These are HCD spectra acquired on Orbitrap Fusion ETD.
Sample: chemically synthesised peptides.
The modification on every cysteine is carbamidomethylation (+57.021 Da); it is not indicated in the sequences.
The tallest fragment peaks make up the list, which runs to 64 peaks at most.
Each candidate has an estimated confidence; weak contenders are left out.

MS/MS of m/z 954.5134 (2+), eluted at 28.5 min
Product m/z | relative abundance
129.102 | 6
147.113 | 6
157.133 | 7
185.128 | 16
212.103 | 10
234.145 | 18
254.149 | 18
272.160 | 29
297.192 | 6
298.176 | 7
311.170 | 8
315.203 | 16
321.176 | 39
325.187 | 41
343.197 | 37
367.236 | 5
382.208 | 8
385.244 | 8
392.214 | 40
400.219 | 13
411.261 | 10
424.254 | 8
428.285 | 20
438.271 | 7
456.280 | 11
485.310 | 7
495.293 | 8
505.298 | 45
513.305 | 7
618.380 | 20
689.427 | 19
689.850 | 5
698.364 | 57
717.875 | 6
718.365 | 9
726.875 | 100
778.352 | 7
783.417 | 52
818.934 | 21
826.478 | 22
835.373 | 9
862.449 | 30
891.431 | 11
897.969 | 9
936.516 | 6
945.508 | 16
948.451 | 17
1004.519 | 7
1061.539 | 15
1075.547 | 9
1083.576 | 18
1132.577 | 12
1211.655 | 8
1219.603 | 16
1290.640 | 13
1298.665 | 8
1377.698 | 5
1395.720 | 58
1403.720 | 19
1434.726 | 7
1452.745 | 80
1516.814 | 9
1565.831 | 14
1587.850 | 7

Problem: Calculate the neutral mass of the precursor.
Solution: 1907.012 Da = 2 × (m/z − 1.00728).

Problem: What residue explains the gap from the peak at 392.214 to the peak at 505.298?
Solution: Delta = 113.084; match: leucine or isoleucine (L/I) (residue mass 113.084).

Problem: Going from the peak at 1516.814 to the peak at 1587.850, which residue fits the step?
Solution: It works out to 71.036, which fits alanine (A) (residue mass 71.037).

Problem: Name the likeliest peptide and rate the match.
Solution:
  LASALGPSQEQHAILASSK	99%

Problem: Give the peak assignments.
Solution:
147.113 y1+
234.145 y2+
321.176 y3+
392.214 y4+
505.298 y5+
618.380 y6+
826.478 y8+
1083.576 y10+
1298.665 y12+
1395.720 y13+
698.364 y13++
1452.745 y14+
726.875 y14++
1565.831 y15+
783.417 y15++
818.934 y16++
862.449 y17++
897.969 y18++
185.128 b2+
272.160 b3+
343.197 b4+
456.280 b5+
513.305 b6+
1219.603 b12+
1290.640 b13+
1403.720 b14+
1516.814 b15+
1587.850 b16+
129.102 y1-H2O+
689.850 y13-NH3++
1434.726 y14-H2O+
717.875 y14-H2O++
718.365 y14-NH3++
254.149 b3-H2O+
325.187 b4-H2O+
438.271 b5-H2O+
495.293 b6-H2O+
157.133 a2+
315.203 a4+
428.285 a5+
485.310 a6+
945.508 prec-H2O++
385.244 internal ILAS